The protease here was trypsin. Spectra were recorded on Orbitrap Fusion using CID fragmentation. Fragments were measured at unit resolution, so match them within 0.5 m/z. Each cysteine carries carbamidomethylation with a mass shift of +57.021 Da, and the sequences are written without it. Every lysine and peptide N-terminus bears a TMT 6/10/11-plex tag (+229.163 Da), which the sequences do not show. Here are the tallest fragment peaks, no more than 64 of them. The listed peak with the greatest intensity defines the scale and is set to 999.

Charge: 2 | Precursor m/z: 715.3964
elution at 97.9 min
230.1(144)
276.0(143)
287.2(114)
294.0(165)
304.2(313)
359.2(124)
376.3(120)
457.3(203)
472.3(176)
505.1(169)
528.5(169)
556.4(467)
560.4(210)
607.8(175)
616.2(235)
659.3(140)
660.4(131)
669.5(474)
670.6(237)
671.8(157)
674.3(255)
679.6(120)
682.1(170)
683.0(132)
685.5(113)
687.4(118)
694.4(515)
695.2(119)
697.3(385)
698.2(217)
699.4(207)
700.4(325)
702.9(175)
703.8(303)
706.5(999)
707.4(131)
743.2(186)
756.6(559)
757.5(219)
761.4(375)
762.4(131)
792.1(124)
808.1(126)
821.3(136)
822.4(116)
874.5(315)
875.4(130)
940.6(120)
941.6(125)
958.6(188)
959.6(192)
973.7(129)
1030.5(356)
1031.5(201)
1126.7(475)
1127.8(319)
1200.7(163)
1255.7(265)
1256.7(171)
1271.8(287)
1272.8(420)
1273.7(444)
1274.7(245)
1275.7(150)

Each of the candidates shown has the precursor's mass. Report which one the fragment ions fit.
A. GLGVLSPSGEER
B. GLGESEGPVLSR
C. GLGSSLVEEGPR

A

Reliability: very strong
Annotated peaks:
  287.2 b(1) or y(2)-17
  304.2 y(2)
  457.3 b(3)
  528.5 a(4)
  556.4 b(4)
  669.5 b(5)
  670.6 b(5) M+1
  674.3 y(6)
  706.5 precursor-18^2+
  756.6 b(6)
  757.5 b(6) M+1
  761.4 y(7)
  762.4 y(7) M+1
  874.5 y(8)
  875.4 y(8) M+1
  940.6 b(8)
  1030.5 y(10)
  1031.5 y(10) M+1
  1126.7 b(10)
  1127.8 b(10) M+1
  1255.7 b(11)
  1256.7 b(11) M+1